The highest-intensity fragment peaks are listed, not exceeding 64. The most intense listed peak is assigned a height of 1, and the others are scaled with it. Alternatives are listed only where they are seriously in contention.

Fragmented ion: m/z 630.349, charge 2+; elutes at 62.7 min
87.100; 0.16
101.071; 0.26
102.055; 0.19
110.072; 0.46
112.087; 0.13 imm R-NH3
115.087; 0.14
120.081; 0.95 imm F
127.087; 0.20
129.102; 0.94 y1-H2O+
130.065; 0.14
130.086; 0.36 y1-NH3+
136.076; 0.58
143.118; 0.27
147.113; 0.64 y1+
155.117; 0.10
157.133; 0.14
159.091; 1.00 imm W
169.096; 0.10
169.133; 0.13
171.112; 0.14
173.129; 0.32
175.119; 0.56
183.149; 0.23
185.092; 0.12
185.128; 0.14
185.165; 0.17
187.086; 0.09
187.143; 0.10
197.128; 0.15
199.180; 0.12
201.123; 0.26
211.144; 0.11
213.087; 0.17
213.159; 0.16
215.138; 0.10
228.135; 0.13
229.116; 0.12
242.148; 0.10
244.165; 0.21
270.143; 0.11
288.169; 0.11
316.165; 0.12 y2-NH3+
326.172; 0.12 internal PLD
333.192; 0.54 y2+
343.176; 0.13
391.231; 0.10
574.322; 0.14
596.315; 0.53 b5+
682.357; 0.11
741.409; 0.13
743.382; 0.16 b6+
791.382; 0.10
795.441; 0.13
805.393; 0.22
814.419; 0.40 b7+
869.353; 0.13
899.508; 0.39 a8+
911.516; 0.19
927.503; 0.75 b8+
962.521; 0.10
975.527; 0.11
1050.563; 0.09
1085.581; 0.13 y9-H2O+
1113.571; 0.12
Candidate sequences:
#1 RNPLDFALWK: 99%
Mods: none
Matched intensity: 46%
Bonds covered: 5 of 9
Precursor neutral mass: 1258.683 Da
Residues whose order the peaks leave open: R1-D5

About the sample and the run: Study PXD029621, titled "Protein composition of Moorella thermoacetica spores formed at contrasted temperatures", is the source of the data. The biological source of the sample is Moorella thermoacetica ATCC 39073. The study asks how sporulation temperature affects the structure and protein composition of Moorella thermoacetica spores. Spores were produced at the optimal (55 °C) or low-limit (45 °C) temperature, and total spore protein extracts were compared by label-free shotgun proteomics on three biological replicates per temperature. Recorded for this sample: strain: ATCC 39073; material: spores; treatment: sporulation at 55 °C; medium: meat liver agar; extract: total spore protein extract. Protein cleavage by trypsin. Peptides were fragmented with HCD and the spectra were recorded on Exactive Plus.